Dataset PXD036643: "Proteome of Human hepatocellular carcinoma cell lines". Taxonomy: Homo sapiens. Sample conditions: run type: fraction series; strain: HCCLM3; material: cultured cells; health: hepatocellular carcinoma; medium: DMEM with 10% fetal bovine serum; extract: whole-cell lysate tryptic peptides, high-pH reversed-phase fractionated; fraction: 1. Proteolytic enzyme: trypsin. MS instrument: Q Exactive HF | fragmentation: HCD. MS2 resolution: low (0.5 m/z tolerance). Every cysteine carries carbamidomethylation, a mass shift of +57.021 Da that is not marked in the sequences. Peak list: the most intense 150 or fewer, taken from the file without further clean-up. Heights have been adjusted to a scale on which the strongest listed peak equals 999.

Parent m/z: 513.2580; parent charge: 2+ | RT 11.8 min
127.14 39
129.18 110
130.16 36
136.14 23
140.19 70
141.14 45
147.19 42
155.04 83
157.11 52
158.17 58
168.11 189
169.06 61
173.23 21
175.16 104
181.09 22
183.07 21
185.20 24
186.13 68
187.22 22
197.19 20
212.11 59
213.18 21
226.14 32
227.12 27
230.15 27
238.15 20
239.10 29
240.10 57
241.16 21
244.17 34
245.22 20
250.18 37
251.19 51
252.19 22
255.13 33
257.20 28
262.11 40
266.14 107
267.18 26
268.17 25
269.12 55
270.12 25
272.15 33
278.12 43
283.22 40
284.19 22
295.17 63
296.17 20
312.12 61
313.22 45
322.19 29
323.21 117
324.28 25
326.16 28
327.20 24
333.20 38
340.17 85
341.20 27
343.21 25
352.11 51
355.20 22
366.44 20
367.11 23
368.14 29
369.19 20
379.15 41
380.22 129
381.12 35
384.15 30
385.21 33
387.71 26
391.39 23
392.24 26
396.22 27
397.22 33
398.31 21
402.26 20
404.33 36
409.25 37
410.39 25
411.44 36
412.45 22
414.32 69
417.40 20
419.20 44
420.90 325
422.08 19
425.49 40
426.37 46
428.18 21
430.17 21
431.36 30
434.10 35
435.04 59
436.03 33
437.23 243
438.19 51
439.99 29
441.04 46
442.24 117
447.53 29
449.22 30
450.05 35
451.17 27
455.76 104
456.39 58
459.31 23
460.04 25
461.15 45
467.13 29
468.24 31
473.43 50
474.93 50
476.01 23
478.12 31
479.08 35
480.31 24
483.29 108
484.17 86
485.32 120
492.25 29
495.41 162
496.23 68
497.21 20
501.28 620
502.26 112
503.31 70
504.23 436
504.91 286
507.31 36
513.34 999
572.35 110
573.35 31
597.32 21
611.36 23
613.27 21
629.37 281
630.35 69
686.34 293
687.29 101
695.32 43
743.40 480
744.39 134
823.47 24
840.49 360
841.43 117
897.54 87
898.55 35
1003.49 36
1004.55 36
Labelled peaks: y1+ 175.16; y2+ 262.11; y3+ 333.20; y4+ 404.33; y5+ 501.28; y6+ 572.35; y7+ 629.37; y8+ 686.34; y9+ 743.40; y10+ 840.49; y10++ 420.90; y11+ 897.54; b2+ 186.13; b3+ 283.22; b4+ 340.17; b5+ 397.22; y1-H2O+ 157.11; y2-H2O+ 244.17; y5-H2O+ 483.29; y7-H2O+ 611.36; b2-H2O+ 168.11; b3-NH3+ 266.14; b4-H2O+ 322.19; b4-NH3+ 323.21; b5-NH3+ 380.22; b6-NH3+ 437.23; b7-H2O+ 507.31; a3+ 255.13; a4+ 312.12; p-H2O++ 504.23; b5-NH3+ M+1 381.12; b6-NH3+ M+1 438.19; y5+ M+1 502.26; y6+ M+1 573.35; y7+ M+1 630.35; y8+ M+1 687.29; y9+ M+1 744.39; y10+ M+1 841.43; y11+ M+1 898.55
Peptide: QGPGGGAPAASR
Probability: 99%
PTMs: none; Calculated mass: 1024.5050 Da; Intensity explained: 49%; Cleavages seen: 11 of 11; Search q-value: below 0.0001; Precursor neutral mass: 1024.501 Da